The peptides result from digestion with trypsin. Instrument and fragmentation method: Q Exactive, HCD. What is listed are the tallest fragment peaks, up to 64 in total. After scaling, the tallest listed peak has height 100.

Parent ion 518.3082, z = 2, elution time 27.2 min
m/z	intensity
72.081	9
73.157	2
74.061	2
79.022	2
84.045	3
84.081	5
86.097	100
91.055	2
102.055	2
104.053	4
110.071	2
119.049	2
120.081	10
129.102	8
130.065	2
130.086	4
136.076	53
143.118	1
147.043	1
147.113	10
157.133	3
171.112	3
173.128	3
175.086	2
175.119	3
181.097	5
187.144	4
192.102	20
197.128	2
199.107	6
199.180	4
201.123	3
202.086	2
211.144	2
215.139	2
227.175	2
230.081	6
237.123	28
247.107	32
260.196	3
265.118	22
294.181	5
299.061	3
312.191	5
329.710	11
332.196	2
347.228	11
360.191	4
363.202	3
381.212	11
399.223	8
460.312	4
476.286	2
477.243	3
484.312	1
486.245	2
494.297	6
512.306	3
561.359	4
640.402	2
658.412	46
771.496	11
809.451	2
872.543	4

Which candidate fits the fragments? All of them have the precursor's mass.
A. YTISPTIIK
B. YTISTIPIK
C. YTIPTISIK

The answer is C. Matched b and y ions per candidate: 7 for A, 7 for B and 10 for C.

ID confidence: high, 99%
What each peak is: imm. L/I 86.097; imm. Y 136.076; y6 658.412; b2-H2O 247.107; a2 237.123; b2 265.118; y3 347.228; y6++ 329.710; y7 771.496; y1 147.113; y1-H2O 129.102; internal PTIS 399.223; internal PT 199.107; internal TIP-H2O 294.181; internal PT-H2O 181.097; internal TIP 312.191; imm. K-NH3 84.081; y4 460.312; y1-NH3 130.086; b3-H2O 360.191; internal TI-CO 187.144; y5 561.359; y8 872.543; internal IS 201.123; internal PTISI 512.306; internal PT-CO 171.112; internal IS-CO 173.128; y2 260.196; internal TI 215.139; y6-H2O 640.402; internal TI-H2O 197.128; imm. T 74.061; internal IP 211.144